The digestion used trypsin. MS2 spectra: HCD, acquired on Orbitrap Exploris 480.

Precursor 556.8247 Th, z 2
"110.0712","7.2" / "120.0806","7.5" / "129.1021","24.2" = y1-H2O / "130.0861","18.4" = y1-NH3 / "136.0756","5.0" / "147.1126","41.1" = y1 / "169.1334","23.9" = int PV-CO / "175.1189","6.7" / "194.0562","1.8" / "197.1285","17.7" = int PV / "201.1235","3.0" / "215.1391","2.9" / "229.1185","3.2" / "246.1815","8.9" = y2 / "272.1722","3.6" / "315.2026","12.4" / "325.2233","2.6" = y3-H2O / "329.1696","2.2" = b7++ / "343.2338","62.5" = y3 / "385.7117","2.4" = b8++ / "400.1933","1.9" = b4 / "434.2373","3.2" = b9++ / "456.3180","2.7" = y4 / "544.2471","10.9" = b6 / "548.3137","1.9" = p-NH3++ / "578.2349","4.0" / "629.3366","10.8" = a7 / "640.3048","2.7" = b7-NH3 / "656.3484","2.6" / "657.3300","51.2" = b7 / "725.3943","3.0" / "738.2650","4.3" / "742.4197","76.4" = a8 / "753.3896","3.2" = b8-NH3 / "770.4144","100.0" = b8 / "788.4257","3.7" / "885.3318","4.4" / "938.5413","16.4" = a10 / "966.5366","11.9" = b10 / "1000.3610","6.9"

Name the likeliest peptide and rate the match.
RGGESGLIPVK
Chance of being right: 0.99
Could also be: none close

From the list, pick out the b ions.
b4, b6, b7, b8, b9 and b10.

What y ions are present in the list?
y1, y2, y3 and y4.

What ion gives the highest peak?
That's b8 at m/z 770.4144, in other words the first 8 residues (RGGESGLI), charge 1+.